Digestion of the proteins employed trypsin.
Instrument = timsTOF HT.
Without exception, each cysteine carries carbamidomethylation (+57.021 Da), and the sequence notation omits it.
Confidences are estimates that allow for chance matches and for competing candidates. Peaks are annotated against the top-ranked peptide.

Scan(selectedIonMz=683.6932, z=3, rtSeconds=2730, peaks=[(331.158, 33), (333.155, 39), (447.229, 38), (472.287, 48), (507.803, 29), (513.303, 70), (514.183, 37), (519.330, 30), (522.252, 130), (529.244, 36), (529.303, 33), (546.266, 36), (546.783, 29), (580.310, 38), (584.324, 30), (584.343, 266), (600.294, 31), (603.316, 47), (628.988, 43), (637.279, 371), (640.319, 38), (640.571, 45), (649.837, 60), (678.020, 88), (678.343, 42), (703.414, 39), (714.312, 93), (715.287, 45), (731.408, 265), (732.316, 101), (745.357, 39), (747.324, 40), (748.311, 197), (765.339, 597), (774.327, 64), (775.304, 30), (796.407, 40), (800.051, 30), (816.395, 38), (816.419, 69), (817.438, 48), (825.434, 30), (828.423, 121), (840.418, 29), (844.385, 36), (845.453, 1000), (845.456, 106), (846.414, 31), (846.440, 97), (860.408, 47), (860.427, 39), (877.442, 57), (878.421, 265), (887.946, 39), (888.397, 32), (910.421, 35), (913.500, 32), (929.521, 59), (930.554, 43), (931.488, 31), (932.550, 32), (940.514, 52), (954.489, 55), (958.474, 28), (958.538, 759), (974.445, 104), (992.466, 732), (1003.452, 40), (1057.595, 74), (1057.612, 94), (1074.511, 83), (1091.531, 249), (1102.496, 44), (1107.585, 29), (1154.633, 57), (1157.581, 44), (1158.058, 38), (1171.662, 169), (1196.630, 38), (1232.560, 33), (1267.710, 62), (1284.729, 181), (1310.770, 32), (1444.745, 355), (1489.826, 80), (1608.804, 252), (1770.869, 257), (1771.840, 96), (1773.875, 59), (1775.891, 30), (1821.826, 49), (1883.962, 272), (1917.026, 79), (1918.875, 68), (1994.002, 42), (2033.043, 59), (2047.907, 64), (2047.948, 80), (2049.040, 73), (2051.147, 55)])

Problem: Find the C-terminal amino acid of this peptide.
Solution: Residue: lysine (K).

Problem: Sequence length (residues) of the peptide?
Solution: Peptide length = 19 residues.

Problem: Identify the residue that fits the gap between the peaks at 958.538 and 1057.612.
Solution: The residue mass of valine (V) is 99.068, which matches the gap of 99.074.

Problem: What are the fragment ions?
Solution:
* 331.158 = y(3)-NH3
* 333.155 = int. AFN
* 513.303 = b(5)
* 522.252 = y(5)
* 529.303 = b(10) 2+
* 546.266 = y(10) 2+
* 584.343 = b(6)
* 637.279 = y(6)
* 678.020 = prec-NH3 3+
* 703.414 = a(7)
* 731.408 = b(7)
* 747.324 = y(7)-H2O
* 748.311 = y(7)-NH3
* 765.339 = y(7)
* 816.419 = y(15)-H2O 2+
* 825.434 = y(15) 2+
* 828.423 = b(8)-NH3
* 845.453 = b(8)
* 860.408 = y(8)-H2O
* 878.421 = y(8)
* 958.538 = b(9)
* 974.445 = y(9)-H2O
* 992.466 = y(9)
* 1057.612 = b(10)
* 1074.511 = y(10)-NH3
* 1091.531 = y(10)
* 1154.633 = b(11)-NH3
* 1267.710 = b(12)-NH3
* 1284.729 = b(12)

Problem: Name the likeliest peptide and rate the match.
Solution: KGDVLAFNIVNIQDSSSNK
Confidence: secure, 99%

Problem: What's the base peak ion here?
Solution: That's b(8) at m/z 845.453, in other words the first 8 residues (KGDVLAFN), charge 1+.